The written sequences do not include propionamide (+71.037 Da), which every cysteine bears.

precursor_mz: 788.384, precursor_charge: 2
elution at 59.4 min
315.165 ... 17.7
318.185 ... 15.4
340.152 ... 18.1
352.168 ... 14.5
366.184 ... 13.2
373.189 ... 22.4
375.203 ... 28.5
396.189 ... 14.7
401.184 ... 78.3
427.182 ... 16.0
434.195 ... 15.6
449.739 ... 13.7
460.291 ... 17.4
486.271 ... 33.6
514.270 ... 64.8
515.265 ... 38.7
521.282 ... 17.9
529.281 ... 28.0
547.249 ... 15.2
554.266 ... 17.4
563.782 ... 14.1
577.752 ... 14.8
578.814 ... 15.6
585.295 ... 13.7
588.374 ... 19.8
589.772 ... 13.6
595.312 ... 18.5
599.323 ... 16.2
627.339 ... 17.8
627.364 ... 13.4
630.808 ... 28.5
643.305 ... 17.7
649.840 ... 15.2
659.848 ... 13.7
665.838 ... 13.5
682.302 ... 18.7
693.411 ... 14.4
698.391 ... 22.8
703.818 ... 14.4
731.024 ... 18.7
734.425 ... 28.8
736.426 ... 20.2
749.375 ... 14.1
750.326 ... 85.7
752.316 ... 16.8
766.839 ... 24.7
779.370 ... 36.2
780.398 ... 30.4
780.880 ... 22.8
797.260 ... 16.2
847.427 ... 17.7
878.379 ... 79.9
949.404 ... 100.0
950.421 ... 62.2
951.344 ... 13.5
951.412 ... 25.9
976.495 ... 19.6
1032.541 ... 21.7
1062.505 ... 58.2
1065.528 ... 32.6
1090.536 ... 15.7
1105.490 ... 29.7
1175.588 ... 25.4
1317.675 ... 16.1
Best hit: VDWLLAQGDCQTR - 0.90
Chemical formula: C67H106N20O22S
Theoretical neutral mass: 1574.7511 Da
Bond coverage: 5 of 12
Protein: Phosphatidylinositol 3,4,5-trisphosphate-dependent Rac exchanger 1 protein (PREX1, Q8TCU6)
Taxon: Homo sapiens
Observed mass: 1574.753 Da
Termini: one end was not made by the enzyme
Interpreted peaks: a3 (373.189), b3 (401.184), a4 (486.271), b4 (514.270), b6 (698.391), y6 (750.326), prec-H2O 2+ (779.370), y7 (878.379), y8 (949.404), y9 (1062.505), y10 (1175.588)

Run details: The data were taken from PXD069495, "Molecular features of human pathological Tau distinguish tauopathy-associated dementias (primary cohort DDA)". Sample source (organism): Homo sapiens. Experimental condition: material: cerebral cortex; clinical group: Alzheimer disease; extract: sarkosyl-insoluble fraction. The protease used was trypsin. Instrument of acquisition: timsTOF Pro.